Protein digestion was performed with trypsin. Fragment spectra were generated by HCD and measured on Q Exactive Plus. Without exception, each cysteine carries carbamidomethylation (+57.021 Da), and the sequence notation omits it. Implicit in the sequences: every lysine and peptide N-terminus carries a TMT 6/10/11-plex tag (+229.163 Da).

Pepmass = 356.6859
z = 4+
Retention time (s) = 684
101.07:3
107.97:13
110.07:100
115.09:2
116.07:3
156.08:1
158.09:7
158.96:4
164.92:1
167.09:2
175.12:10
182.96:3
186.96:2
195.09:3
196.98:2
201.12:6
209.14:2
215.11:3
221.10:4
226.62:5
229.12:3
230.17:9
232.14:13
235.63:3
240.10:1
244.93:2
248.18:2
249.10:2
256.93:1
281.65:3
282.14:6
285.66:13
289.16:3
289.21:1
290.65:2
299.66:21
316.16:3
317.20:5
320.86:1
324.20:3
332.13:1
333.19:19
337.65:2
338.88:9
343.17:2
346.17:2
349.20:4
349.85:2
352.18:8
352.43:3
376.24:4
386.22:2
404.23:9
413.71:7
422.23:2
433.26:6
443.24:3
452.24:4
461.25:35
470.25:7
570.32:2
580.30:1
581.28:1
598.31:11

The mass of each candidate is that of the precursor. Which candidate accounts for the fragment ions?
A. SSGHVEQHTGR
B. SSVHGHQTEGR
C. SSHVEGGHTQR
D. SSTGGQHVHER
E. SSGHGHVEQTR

Answer: A, SSGHVEQHTGR. Matched b and y ions: 12 for A, 5 for B, 6 for C, 3 for D and 7 for E.

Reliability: 0.99
Peak assignments: {"imm H": 110.07, "b3": 461.25, "b4²⁺": 299.66, "y3": 333.19, "y2": 232.14, "b4": 598.31, "y1": 175.12, "tag ion": 230.17, "b2": 404.23, "precursor-H2O⁴⁺": 352.18, "y1-NH3": 158.09, "b6²⁺": 413.71, "y4": 470.25, "a3": 433.26, "internal-VE-CO": 201.12, "b1": 317.20, "y4-H2O²⁺": 226.62, "b5²⁺": 349.20, "y4-H2O": 452.24, "a2": 376.24, "y3-NH3": 316.16, "y4²⁺": 235.63, "b3-H2O": 443.24, "y2-NH3": 215.11, "precursor-H2O⁴⁺ M+1": 352.43, "imm Q": 101.07, "internal-GH": 195.09, "internal-VE": 229.12, "b2-H2O": 386.22, "y5-H2O²⁺": 290.65, "internal-GH-CO": 167.09, "a4": 570.32, "y5-NH3": 581.28, "a1": 289.21}